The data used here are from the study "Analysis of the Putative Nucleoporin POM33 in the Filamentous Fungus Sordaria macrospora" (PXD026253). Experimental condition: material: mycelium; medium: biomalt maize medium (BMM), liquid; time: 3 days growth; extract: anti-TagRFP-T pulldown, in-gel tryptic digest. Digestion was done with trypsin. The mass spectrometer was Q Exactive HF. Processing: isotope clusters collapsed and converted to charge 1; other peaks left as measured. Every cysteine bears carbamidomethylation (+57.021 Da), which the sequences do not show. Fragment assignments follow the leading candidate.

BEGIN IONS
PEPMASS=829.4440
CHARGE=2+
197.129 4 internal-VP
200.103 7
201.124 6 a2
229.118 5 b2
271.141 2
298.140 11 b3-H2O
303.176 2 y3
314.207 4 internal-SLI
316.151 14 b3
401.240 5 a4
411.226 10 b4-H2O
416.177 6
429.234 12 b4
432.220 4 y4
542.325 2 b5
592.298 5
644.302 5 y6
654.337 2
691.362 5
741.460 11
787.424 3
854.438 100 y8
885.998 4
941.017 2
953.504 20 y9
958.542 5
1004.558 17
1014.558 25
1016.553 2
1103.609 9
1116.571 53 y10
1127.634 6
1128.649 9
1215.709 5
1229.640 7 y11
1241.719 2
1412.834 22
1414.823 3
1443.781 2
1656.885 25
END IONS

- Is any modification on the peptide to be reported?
  None to report.

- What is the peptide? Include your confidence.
  LDSLIYVPLPDEAGR (very strong)

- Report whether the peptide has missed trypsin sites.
  Zero missed sites.

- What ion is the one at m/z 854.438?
  Ion y8 is the peak at m/z 854.438: the last 8 residues (PLPDEAGR), charge 1+.

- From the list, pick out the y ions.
  y3, y4, y6, y8, y9, y10 and y11.